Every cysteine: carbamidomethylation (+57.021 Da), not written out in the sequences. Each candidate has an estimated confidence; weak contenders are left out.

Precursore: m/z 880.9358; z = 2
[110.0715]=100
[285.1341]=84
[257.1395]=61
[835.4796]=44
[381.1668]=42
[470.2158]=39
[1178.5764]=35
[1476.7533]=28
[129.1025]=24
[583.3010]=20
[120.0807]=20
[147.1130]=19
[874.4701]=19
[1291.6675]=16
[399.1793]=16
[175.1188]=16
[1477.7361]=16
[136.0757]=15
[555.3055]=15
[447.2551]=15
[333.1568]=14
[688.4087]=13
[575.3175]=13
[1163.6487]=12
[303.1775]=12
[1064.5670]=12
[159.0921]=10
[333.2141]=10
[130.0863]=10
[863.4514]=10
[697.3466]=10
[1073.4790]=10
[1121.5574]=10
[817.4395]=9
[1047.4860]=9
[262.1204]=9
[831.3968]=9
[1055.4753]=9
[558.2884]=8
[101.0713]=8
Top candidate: HFNALGGW(kyn)GELQNSVK (0.90)
Modifications: oxidation to kynurenine on W8 | Mass error: -4.0 ppm | Matched intensity: 82% | Backbone bonds with an ion: 13 of 15 | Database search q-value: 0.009 | Protein match: Leukotriene A-4 hydrolase (LTA4H, P09960) | Species: Homo sapiens | Stretches of unproven order: H1-F2, S14-V15
Peaks accounted for: 147.1130 = y_1; 333.2141 = y_3; 447.2551 = y_4; 575.3175 = y_5; 688.4087 = y_6; 817.4395 = y_7; 874.4701 = y_8; 1121.5574 = y_10; 1178.5764 = y_11; 1291.6675 = y_12; 1476.7533 = y_14; 285.1341 = b_2; 399.1793 = b_3; 470.2158 = b_4; 583.3010 = b_5; 697.3466 = b_7; 1073.4790 = b_10; 129.1025 = y_1-H2O; 130.0863 = y_1-NH3; 558.2884 = y_5-NH3; 381.1668 = b_3-H2O; 1055.4753 = b_10-H2O; 257.1395 = a_2; 555.3055 = a_5; 262.1204 = FN internal; 333.1568 = FNA internal; 101.0713 = imm. Q; 110.0715 = imm. H; 120.0807 = imm. F; 159.0921 = imm. W

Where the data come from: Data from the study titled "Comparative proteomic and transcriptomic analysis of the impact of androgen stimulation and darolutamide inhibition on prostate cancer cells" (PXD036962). Taxonomy: Homo sapiens. Sample details: strain: VCaP; material: prostate cancer cell line. The digestion used trypsin. Acquisition: HCD on Q Exactive Plus.